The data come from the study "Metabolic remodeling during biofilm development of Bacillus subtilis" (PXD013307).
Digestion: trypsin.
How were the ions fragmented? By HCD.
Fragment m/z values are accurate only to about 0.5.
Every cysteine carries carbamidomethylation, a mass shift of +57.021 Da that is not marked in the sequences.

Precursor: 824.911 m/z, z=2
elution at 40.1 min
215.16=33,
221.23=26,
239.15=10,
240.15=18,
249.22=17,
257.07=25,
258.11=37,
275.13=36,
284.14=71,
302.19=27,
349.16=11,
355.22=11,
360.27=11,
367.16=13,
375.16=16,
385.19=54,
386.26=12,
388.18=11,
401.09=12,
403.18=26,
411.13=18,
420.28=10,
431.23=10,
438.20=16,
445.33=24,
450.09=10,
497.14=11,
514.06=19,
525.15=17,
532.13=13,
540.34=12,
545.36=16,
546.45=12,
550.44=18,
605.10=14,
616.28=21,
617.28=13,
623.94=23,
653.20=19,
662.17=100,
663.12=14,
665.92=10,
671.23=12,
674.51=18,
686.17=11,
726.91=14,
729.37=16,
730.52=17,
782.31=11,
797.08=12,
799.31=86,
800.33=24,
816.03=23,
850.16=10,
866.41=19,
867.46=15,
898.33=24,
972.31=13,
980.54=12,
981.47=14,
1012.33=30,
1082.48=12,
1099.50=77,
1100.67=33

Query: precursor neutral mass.
1647.807 Da [(m/z − 1.00728) × 2].

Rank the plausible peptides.
TSLTFSNVHGCGLQK
Match probability: 99%

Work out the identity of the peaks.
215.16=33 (n/a),
221.23=26 (n/a),
239.15=10 (n/a),
240.15=18 (n/a),
249.22=17 (n/a),
257.07=25 (y2-H2O),
258.11=37 (y2-NH3),
275.13=36 (y2),
284.14=71 (b3-H2O),
302.19=27 (b3),
349.16=11 (n/a),
355.22=11 (n/a),
360.27=11 (n/a),
367.16=13 (n/a),
375.16=16 (a4),
385.19=54 (b4-H2O),
386.26=12 (b4-H2O M+1),
388.18=11 (y3),
401.09=12 (n/a),
403.18=26 (b4),
411.13=18 (n/a),
420.28=10 (n/a),
431.23=10 (n/a),
438.20=16 (n/a),
445.33=24 (y4),
450.09=10 (n/a),
497.14=11 (n/a),
514.06=19 (n/a),
525.15=17 (n/a),
532.13=13 (b5-H2O),
540.34=12 (n/a),
545.36=16 (n/a),
546.45=12 (n/a),
550.44=18 (b5 or y10++),
605.10=14 (y5),
616.28=21 (n/a),
617.28=13 (n/a),
623.94=23 (y11++),
653.20=19 (n/a),
662.17=100 (y6),
663.12=14 (y6 M+1),
665.92=10 (n/a),
671.23=12 (n/a),
674.51=18 (y12++),
686.17=11 (n/a),
726.91=14 (n/a),
729.37=16 (n/a),
730.52=17 (n/a),
782.31=11 (y7-NH3),
797.08=12 (n/a),
799.31=86 (y7),
800.33=24 (y7 M+1),
816.03=23 (prec-H2O++),
850.16=10 (n/a),
866.41=19 (n/a),
867.46=15 (n/a),
898.33=24 (y8),
972.31=13 (n/a),
980.54=12 (n/a),
981.47=14 (n/a),
1012.33=30 (y9),
1082.48=12 (y10-NH3),
1099.50=77 (y10),
1100.67=33 (y10 M+1)

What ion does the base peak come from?
For m/z 662.17, the assignment is y6: the last 6 residues (GCGLQK), charge 1+.

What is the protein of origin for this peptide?
Nitrogen regulatory PII-like protein (nrgB, Q07428), residues 30 to 44.

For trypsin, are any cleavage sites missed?
Count: 0.